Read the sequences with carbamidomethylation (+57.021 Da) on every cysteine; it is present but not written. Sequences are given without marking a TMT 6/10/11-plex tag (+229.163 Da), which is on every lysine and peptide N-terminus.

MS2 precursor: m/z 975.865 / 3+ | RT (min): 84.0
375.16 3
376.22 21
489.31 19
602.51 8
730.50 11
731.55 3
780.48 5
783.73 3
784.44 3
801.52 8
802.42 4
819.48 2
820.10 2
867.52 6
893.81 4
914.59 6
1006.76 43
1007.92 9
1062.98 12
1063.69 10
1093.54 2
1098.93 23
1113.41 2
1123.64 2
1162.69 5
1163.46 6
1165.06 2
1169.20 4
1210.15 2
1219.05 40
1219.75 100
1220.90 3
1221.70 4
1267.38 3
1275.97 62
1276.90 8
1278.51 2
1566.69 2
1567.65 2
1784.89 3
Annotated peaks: 376.22 (y1) | 489.31 (y2) | 602.51 (y3) | 730.50 (y4) | 731.55 (y4 M+1) | 780.48 (b6) | 801.52 (y5) | 802.42 (y5 M+1) | 819.48 (b14++) | 867.52 (b7) | 914.59 (y6) | 1006.76 (b17++) | 1062.98 (b18++) | 1093.54 (b9) | 1098.93 (b19++) | 1123.64 (y8-H2O) | 1162.69 (b20++) | 1210.15 (b21-H2O++) | 1219.05 (b21++) | 1221.70 (b10) | 1275.97 (b22++) | 1566.69 (b13) | 1567.65 (b13 M+1) | 1784.89 (b15)
Best match: ASFSSASPEQMDVAFQVLAQLIK - 99%
Modifications: only the fixed ones
Formula: C126[13C]8H215N29[15N]2O39S
Intensity explained: 64%
Bonds covered: 13 of 22
Source protein: Kynurenine/alpha-aminoadipate aminotransferase, mitochondrial (AADAT, Q8N5Z0)
Protein positions: 400-422
Organism: Homo sapiens
Precursor neutral mass: 2924.573 Da
Residues whose order the peaks leave open: A1-A6, P8-E9, M11-V13, Q16-V17

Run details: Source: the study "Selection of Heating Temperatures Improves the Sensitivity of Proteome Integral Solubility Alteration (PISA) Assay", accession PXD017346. In terms of species, the sample is from Homo sapiens. Conditions of this sample: material: cell line lysate. The peptides come from proteins digested with trypsin. For these measurements the instrument was Orbitrap Fusion and fragmentation was done by CID. Low-resolution MS/MS; allow 0.5 m/z on fragment masses.